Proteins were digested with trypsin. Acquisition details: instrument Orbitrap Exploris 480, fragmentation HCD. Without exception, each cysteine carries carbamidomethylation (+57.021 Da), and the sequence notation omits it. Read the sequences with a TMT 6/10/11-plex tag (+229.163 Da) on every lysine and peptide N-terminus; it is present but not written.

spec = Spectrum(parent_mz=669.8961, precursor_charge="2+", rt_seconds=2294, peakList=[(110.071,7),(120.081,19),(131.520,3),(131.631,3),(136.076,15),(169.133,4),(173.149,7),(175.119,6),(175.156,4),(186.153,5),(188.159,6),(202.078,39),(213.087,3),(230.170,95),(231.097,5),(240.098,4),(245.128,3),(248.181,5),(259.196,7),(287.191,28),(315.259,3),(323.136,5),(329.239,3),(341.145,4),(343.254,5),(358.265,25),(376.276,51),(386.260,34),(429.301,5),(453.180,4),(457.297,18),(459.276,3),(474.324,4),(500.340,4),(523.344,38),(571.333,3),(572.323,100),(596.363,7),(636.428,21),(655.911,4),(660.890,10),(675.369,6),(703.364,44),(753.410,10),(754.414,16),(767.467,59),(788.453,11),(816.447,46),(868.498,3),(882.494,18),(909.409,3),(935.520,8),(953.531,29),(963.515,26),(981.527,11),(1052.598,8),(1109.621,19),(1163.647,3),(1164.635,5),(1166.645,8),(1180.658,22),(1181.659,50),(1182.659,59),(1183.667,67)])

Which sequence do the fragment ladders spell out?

The precursor at m/z 669.8961 with charge 2+ has a neutral mass of 1337.778 Da.

y series, reading in from the C-terminus, initial value water plus a proton (19.018):
y1 376.276: +357.258 = K(+229.16)
y2 523.344: +147.068 = F
y3 636.428: +113.084 = L/I
y4 767.467: +131.039 = M
y5 882.494: +115.027 = D
y6 953.531: +71.037 = A
y7 1052.598: +99.067 = V
Mass difference, last y ion to MH+: 286.19 = G with the terminal +229.16

b series, N-terminal end first, starting from the mass of a proton (1.007):
b1 287.191: +286.184 = G with the terminal +229.16
b2 386.260: +99.069 = V
b3 457.297: +71.037 = A
b4 572.323: +115.026 = D
b5 703.364: +131.041 = M
b6 816.447: +113.083 = L/I
b7 963.515: +147.068 = F
From the final b ion to the whole peptide (MH+ minus water): 357.26 = K(+229.16)

Matched to GVADMLFK, 1337.778 Da calc. Telling L from I takes more than these masses.

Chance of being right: 99%
Labelled peaks: imm F (120.08), whole tag (230.17), a1 (259.20), b1 (287.19), a2 (358.27), y1 (376.28), b2 (386.26), a3 (429.30), b3 (457.30), y2 (523.34), b4 (572.32), y3 (636.43), p-H2O++ (660.89), a5 (675.37), b5 (703.36), y4 (767.47), a6 (788.45), b6 (816.45), y5 (882.49), y6-H2O (935.52), y6 (953.53), b7 (963.52), y7 (1052.60)